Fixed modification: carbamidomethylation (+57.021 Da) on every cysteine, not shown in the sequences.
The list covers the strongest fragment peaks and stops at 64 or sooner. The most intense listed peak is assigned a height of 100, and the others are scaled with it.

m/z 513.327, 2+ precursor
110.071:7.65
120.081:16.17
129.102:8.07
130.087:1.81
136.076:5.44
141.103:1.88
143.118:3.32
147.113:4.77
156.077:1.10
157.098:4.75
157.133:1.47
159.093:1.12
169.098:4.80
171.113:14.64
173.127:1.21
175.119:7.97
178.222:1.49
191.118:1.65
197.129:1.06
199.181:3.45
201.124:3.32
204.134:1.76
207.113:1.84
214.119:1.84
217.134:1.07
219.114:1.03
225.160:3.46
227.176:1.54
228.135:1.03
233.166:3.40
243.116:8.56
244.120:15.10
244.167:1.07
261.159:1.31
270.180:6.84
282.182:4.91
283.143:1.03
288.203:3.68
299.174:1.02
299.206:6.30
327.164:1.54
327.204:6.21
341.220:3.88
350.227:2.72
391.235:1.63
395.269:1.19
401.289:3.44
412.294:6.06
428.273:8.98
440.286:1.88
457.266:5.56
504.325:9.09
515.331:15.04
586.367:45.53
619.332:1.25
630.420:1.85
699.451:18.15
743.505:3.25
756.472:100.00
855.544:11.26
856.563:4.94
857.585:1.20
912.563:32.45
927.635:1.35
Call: LGVGLANLLR - confident
Modifications: none; Elemental formula: C46H84N14O12; Monoisotopic mass: 1024.6393 Da; Backbone bonds with an ion: 9 of 9; Neutral mass: 1024.639 Da; Termini: one end was not made by the enzyme
Peak identities:
- internal GV-CO, 129.102
- a2+, 143.118
- internal GV, 157.098
- b2+, 171.113
- y1+, 175.119
- internal LL-CO, 199.181
- internal GVG, 214.119
- internal LL, 227.176
- internal NL, 228.135
- b3+, 270.180
- y2+, 288.203
- internal LAN, 299.174
- a4+, 299.206
- b4+, 327.204
- internal NLL, 341.220
- y6++, 350.227
- y3+, 401.289
- a5+, 412.294
- y8++, 428.273
- b5+, 440.286
- precursor-H2O++, 504.325
- y4+, 515.331
- y5+, 586.367
- y6+, 699.451
- y7+, 756.472
- y8+, 855.544
- y9+, 912.563

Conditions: Synthetic tryptic peptide pools, 1 h LC gradient, Orbitrap Fusion Lumos, DDA with HCD, ion trap CID, ETD fragmentation methods. Conditions of this sample: run type: standard; material: synthetic tryptic peptide pool. Spectra were acquired by HCD fragmentation. The peptides are synthetic standards.